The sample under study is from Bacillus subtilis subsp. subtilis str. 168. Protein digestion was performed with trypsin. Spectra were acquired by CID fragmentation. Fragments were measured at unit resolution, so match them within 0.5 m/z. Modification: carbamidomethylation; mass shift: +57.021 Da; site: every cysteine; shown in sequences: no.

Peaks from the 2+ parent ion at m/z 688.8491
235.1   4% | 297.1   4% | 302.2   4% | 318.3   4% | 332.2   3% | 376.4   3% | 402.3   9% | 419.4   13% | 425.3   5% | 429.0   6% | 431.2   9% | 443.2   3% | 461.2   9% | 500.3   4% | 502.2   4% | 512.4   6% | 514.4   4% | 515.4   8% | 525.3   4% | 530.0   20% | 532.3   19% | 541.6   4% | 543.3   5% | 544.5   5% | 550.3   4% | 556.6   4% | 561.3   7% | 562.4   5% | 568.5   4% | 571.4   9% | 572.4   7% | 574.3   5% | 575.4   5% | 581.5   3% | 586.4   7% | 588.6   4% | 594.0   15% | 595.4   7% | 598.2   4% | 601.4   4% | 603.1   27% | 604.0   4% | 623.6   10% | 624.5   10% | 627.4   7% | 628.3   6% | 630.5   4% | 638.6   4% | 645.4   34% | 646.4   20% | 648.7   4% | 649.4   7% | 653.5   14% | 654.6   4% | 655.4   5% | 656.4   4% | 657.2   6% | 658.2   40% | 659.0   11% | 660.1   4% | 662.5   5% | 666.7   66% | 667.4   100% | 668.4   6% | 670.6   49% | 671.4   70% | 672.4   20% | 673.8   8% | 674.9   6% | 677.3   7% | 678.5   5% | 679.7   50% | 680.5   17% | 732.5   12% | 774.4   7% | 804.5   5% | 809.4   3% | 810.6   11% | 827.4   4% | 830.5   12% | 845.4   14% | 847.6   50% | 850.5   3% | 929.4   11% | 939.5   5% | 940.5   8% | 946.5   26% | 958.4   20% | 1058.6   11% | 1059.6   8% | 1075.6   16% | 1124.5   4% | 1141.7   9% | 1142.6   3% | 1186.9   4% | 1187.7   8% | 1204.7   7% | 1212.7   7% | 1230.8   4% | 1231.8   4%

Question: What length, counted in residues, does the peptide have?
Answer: Residues: 12.

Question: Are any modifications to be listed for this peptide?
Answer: Modified: yes (carbamylation on K11).

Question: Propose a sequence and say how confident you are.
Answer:
* TAEEVDEALTK(+43.01)K - high, 90%

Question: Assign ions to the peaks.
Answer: {"847.6": "y7+", "679.7": "p-H2O++", "645.4": "b6+", "946.5": "y8+", "958.4": "b9+", "532.3": "y4+", "1075.6": "y9+", "594.0": "y10-H2O++", "845.4": "b8+", "419.4": "y3+", "830.5": "y7-NH3+", "732.5": "y6+", "1058.6": "y9-NH3+", "431.2": "b4+", "402.3": "y3-NH3+", "1187.7": "y10-NH3+", "940.5": "b9-H2O+", "515.4": "y4-NH3+", "586.4": "y5-NH3+", "774.4": "b7+", "627.4": "b6-H2O+", "1204.7": "y10+", "512.4": "b5-H2O+", "1230.8": "b11+", "302.2": "b3+", "318.3": "y2+", "1231.8": "b11+ isotope", "502.2": "a5+", "514.4": "y4-H2O+", "827.4": "b8-H2O+"}